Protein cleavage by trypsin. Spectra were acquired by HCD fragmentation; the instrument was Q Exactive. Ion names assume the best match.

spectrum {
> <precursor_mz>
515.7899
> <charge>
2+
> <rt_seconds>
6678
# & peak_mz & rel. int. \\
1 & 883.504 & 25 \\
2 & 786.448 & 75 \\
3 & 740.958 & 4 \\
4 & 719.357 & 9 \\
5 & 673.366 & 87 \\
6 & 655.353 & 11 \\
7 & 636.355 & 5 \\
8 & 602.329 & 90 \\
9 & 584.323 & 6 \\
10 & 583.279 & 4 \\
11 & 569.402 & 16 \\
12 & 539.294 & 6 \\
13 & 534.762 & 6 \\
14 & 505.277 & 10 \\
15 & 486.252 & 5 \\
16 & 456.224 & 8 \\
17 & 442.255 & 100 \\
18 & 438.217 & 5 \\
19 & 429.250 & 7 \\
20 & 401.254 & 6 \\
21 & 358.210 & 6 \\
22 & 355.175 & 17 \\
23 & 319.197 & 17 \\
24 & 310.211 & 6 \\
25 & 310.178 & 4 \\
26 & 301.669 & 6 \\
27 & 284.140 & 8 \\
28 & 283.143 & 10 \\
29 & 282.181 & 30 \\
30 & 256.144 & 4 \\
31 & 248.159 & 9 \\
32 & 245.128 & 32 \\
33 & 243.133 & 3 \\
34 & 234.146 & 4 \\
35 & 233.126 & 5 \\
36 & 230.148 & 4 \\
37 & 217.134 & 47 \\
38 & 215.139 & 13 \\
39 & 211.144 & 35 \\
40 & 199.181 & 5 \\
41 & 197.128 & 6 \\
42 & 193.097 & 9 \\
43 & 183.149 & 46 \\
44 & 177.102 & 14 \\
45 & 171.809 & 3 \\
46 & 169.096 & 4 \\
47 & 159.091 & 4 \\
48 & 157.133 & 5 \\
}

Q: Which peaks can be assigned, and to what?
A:
248.16  y2+
319.20  y3+
505.28  y4+
602.33  y5+
301.67  y5++
673.37  y6+
786.45  y7+
883.50  y8+
442.26  y8++
245.13  b2+
358.21  b3+
429.25  b4+
230.15  y2-H2O+
584.32  y5-H2O+
655.35  y6-H2O+
217.13  a2+
401.25  a4+
169.10  int AP
183.15  int PL-CO
211.14  int PL
256.14  int PW-CO
282.18  int PLA
284.14  int PW
355.18  int APW
456.22  int PWAT
636.36  int PLAPWA
159.09  imm(W)

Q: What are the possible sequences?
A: FPLAPWATK - high, 99%

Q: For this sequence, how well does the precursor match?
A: The theoretical value, m/z 515.7897, yields a relative error of +0.5 ppm.

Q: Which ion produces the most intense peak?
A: At m/z 442.255 the ion is y8++, which denotes the last 8 residues (PLAPWATK), charge 2+.

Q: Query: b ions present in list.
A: b2, b3 and b4.